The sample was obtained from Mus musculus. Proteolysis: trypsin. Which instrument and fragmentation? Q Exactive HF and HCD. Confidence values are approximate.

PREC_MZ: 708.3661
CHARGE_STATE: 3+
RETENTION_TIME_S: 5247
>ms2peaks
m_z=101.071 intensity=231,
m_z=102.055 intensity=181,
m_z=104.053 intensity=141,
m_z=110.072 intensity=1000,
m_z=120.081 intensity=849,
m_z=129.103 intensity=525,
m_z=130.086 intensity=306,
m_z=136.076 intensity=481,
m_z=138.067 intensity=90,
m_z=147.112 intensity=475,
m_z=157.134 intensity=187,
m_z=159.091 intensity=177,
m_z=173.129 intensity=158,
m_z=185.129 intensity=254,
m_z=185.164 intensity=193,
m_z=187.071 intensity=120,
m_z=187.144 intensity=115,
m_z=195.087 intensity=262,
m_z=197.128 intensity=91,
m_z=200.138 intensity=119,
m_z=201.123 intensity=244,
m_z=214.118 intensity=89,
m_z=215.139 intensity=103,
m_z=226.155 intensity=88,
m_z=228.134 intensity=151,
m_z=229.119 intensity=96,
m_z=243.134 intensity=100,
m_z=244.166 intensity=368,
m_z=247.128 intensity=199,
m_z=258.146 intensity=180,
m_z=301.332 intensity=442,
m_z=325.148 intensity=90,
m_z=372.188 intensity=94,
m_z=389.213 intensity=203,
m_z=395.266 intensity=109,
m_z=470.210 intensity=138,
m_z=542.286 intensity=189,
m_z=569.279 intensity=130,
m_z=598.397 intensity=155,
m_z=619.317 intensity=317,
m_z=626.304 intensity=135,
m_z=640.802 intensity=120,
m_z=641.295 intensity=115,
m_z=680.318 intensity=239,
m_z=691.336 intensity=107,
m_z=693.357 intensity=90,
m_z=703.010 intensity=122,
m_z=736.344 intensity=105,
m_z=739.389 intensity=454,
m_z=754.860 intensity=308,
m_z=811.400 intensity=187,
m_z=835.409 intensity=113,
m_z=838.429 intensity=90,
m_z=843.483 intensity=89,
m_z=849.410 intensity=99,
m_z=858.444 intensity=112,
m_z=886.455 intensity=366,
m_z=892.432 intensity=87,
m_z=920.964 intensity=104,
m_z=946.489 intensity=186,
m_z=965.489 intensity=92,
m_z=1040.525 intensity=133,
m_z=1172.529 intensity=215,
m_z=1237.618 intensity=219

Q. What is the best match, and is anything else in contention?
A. {"HGFQVGLFPGHCVELINQK": 0.99}

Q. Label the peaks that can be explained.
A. 101.071: imm Q, 102.055: imm E, 110.072: imm H, 120.081: imm F, 129.103: y1-H2O, 130.086: y1-NH3, 147.112: y1, 195.087: b2, 200.138: QV-CO internal, 201.123: VE-CO internal, 215.139: EL-CO internal, 228.134: QV internal, 229.119: VE internal, 243.134: EL internal, 258.146: y2-NH3, 372.188: y3-NH3, 389.213: y3, 470.210: b4, 542.286: y9++, 569.279: b5, 619.317: y11++, 626.304: b6, 640.802: b12++, 739.389: b7, 754.860: b14++, 811.400: b15++, 843.483: y7, 886.455: b8, 946.489: y8, 965.489: b9-H2O, 1040.525: b10, 1237.618: y11

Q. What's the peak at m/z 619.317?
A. The annotation at m/z 619.317 is y11++, which stands for the last 11 residues (PGHCVELINQK), charge 2+.

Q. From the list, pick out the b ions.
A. b2, b4, b5, b6, b7, b8, b10, b12, b14 and b15.